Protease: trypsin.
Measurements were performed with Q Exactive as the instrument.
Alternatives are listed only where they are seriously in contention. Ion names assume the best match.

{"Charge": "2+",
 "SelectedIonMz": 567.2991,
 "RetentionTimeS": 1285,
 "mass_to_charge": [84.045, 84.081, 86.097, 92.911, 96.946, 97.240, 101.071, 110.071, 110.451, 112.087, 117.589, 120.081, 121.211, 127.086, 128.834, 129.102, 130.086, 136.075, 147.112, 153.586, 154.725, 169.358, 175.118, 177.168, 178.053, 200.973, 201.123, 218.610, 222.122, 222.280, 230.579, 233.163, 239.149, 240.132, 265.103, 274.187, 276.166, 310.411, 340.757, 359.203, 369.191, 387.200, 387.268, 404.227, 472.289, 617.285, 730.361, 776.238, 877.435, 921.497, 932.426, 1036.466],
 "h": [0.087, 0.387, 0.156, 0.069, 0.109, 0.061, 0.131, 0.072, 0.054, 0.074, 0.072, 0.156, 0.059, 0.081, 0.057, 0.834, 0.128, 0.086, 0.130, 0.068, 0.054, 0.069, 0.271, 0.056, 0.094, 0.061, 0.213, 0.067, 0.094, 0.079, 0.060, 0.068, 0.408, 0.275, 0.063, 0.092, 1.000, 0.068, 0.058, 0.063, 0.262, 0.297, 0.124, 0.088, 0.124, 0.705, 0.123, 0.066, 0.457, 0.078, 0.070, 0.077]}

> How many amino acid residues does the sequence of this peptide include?
Peptide length = 9 residues.

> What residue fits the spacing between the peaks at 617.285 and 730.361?
Taking the difference yields 113.076, in agreement with leucine or isoleucine (L/I), residue mass 113.084.

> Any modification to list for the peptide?
Negative.

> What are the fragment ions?
ion	m/z
y1 +R	175.118
y2 +T	276.166
y5 +PED	617.285
y6 +I	730.361
y7 +F	877.435
b3 +QKF	404.227
b2-H2O	239.149
b2-NH3	240.132
b3-NH3	387.200
a1	101.071
immonium E-H2O	84.045
immonium K-NH3	84.081
immonium L/I	86.097
immonium R-NH3	112.087
immonium F	120.081

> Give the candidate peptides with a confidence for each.
QKFIPEDTR [99%]

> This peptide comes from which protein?
Putative NADH-quinone oxidoreductase, subunit G (NITMOv2_0163, A0A0K2G6N0), residues 140 to 148.

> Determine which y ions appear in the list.
y1, y2, y5, y6 and y7.

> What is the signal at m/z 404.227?
Assignment for m/z 404.227: b3, i.e. the first 3 residues (QKF), charge 1+.